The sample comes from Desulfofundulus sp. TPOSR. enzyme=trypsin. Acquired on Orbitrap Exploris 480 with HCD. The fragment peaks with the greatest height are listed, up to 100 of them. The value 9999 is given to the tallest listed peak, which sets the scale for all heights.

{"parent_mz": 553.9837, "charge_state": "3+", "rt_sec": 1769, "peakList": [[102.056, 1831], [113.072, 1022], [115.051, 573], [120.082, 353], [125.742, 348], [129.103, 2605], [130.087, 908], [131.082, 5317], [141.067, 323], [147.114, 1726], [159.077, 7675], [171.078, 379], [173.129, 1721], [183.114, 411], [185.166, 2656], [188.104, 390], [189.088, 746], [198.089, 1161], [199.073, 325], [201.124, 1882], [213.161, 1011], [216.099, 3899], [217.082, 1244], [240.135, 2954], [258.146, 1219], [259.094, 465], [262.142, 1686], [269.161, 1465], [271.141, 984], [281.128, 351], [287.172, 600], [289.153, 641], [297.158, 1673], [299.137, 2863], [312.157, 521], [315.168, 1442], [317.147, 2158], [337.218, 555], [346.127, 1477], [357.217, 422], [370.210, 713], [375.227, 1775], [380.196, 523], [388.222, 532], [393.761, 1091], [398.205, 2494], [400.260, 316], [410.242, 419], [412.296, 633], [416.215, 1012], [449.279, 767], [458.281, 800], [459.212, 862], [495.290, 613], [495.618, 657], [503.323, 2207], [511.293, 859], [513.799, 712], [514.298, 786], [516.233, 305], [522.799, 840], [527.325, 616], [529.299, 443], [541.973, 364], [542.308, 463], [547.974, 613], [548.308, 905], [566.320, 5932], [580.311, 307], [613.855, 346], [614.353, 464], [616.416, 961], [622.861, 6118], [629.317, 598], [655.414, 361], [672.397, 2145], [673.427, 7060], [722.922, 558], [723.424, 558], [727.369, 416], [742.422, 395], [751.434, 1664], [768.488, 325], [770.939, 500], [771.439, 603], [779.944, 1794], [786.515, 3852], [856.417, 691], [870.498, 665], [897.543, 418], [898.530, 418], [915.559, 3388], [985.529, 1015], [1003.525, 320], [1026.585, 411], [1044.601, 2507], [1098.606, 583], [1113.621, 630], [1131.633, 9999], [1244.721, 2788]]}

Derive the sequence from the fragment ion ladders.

The precursor's neutral mass is 1658.929 Da, given m/z 553.9837 and charge 3+.

Take water plus a proton (19.018) as the start and read the y series from the C-terminus:
y1 147.114: +128.096 = K
y2 262.142: +115.028 = D
y3 375.227: +113.085 = L/I
y4 503.323: +128.096 = K
y6 673.427: +170.104 = tentatively A + V, or G + L/I, order unknown
y7 786.515: +113.088 = L/I
y8 915.559: +129.044 = E
y9 1044.601: +129.042 = E
y10 1131.633: +87.032 = S
y11 1244.721: +113.088 = L/I
How far from the last y ion to MH+? 415.22 = an open gap

From a start of one proton (1.007), the b ions read from the N-terminal end:
b2 159.077: +158.070 = tentatively A + S, or G + T, order unknown
b3 216.099: +57.022 = G
b4 317.147: +101.048 = T
b5 416.215: +99.068 = V
b6 529.299: +113.084 = L/I

Combined: {158.070}GTVLSEEL{170.104}KLDK. These steps give only the mass of each gap. Leu and Ile weigh the same, so both are written L.

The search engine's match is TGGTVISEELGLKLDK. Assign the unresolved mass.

158.070 Da is TG, whose residues add up to 158.069.
170.104 Da is GL, whose residues add up to 170.106.
Whole peptide: calculated 1658.909 Da, measured 1658.929.

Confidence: 0.90
Assigned peaks:
y1	147.114
y2	262.142
y3	375.227
y4	503.323
y6	673.427
y6++	337.218
y7	786.515
y7++	393.761
y8	915.559
y8++	458.281
y9	1044.601
y9++	522.799
y10	1131.633
y10++	566.320
y11	1244.721
y11++	622.861
y12++	672.397
y13++	722.922
y14++	751.434
y15++	779.944
b2	159.077
b3	216.099
b4	317.147
b5	416.215
b6	529.299
y1-H2O	129.103
y1-NH3	130.087
y3-H2O	357.217
y6-H2O	655.414
y8-H2O	897.543
y8-NH3	898.530
y8-H2O++	449.279
y9-H2O	1026.585
y9-H2O++	513.799
y10-H2O	1113.621
y11-H2O++	613.855
y11-NH3++	614.353
y14-H2O++	742.422
y15-H2O++	770.939
b2-H2O	141.067
b3-H2O	198.089
b4-H2O	299.137
b5-H2O	398.205
b6-H2O	511.293
b8-H2O	727.369
b9-H2O	856.417
a2	131.082
a3	188.104
a4	289.153
a5	388.222
p-H2O+++	547.974
p-NH3+++	548.308
internal-GG	115.051
internal-TV-CO	173.129
internal-TV-H2O	183.114
internal-VI-CO	185.166
internal-SE-CO	189.088
internal-SE-H2O	199.073
internal-TV	201.124
internal-VI	213.161
internal-SE	217.082
internal-GTV-H2O	240.135
internal-GTV	258.146
internal-EE	259.094
internal-GGTV	315.168
internal-SEE	346.127
internal-LGLK	412.296
internal-ISEE	459.212
immonium E	102.056
y9-H2O++ M+1	514.298
y13++ M+1	723.424
y15-H2O++ M+1	771.439